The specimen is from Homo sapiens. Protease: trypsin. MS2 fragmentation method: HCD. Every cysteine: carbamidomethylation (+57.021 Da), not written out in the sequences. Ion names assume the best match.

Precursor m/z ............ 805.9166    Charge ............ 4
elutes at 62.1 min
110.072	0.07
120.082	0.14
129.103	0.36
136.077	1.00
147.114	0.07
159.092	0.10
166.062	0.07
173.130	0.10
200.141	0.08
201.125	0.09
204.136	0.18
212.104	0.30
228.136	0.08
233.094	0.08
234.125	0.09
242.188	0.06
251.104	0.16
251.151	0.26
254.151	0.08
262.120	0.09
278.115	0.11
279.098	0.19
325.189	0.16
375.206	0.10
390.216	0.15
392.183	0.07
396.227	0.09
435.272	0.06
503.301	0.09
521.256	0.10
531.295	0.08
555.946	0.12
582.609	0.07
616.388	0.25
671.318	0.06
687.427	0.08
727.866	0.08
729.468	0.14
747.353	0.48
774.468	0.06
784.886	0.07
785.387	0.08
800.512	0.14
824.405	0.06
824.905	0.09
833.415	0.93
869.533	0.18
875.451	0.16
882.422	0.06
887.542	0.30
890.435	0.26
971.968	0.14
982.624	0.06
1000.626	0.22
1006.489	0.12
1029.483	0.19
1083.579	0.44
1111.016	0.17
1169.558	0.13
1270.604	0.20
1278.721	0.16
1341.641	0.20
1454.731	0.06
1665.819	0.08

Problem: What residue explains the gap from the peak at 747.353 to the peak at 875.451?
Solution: The residue matching the gap of 128.098 is lysine (K), residue mass 128.095.

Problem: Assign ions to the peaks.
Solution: F immonium 120.082, y1-H2O 129.103, Y immonium 136.077, y1 147.114, W immonium 159.092, SL-CO internal 173.130, NI-CO internal 200.141, SL internal 201.125, y2 204.136, NP internal 212.104, NI internal 228.136, FN-CO internal 234.125, b2 242.188, YD-CO internal 251.104, FN internal 262.120, YN internal 278.115, YD internal 279.098, PNL internal 325.189, FNI internal 375.206, y3 390.216, LYD internal 392.183, PNLA internal 396.227, b8-H2O^2+ 435.272, b4 503.301, y4 521.256, y14^3+ 555.946, b5 616.388, y11^2+ 671.318, y12^2+ 727.866, b6 729.468, y6 747.353, y13^2+ 784.886, y13^2+ iso1 785.387, b7 800.512, y14-H2O^2+ 824.405, y14-NH3^2+ 824.905, y14^2+ 833.415, b8-H2O 869.533, y7 875.451, b8 887.542, y15^2+ 890.435, y16^2+ 971.968, b9 1000.626, y8 1006.489, y17^2+ 1029.483, y18^2+ 1111.016, y9 1169.558, y10 1270.604, b11 1278.721, y11 1341.641, y12 1454.731, y14 1665.819

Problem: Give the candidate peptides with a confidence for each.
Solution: IKFNIIASLYDYNPNLATYMKPEMWGK (confidence 99%)